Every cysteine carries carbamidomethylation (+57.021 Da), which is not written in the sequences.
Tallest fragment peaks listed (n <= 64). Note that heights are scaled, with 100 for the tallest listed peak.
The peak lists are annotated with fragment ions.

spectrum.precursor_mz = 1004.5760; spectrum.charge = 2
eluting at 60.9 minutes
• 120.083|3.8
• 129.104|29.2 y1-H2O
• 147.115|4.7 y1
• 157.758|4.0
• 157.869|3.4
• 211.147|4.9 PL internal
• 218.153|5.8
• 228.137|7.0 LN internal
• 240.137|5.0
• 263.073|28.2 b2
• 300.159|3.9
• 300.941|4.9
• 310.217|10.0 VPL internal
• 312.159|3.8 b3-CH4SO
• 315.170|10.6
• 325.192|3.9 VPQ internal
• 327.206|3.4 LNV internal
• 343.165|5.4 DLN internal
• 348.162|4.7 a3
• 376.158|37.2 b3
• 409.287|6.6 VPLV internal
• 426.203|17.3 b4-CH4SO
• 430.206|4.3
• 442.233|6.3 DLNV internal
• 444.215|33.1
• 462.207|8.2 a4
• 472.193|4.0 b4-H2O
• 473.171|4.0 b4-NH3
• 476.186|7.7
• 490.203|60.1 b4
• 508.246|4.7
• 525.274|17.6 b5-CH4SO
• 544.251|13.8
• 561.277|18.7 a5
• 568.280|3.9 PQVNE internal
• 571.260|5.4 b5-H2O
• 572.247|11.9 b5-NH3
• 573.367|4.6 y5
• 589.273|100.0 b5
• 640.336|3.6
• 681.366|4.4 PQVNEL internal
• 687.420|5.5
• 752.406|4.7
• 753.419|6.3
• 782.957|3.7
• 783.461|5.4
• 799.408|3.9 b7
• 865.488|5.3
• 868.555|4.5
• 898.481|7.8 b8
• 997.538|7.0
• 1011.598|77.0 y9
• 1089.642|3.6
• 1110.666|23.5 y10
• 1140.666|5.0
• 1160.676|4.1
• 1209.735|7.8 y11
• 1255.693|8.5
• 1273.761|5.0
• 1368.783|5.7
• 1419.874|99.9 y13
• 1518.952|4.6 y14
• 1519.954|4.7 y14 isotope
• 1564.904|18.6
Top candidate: M(ox)DLNVPLVVPQVNELALK (prob. 99%)
Modifications: oxidation on M1; Chemical formula: C90H154N22O27S; Mass error: +14.9 ppm; Explained intensity: 76%; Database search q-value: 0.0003; Source protein: Aspartate-semialdehyde dehydrogenase (asd, A0AAW9JXM8); Protein positions: 101-118; Neutral mass: 2007.137 Da
Further peaks fit a co-eluting peptide: GEKEPVIDEPLIDILEAK, 2+, precursor 1004.56. Ions: 218.153 = y2, 315.170 = b3, 444.215 = b4, 640.336 = b6, 753.419 = b7, 1140.666 = y10, 1255.693 = y11, 1368.783 = y12, 1564.904 = y14

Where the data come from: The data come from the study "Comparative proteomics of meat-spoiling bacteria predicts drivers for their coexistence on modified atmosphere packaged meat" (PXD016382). The sample: material: bacterial cells; medium: meat simulation medium; time: exponential growth phase. The digest was prepared with trypsin. MS2 spectra: HCD, acquired on Q Exactive HF-X.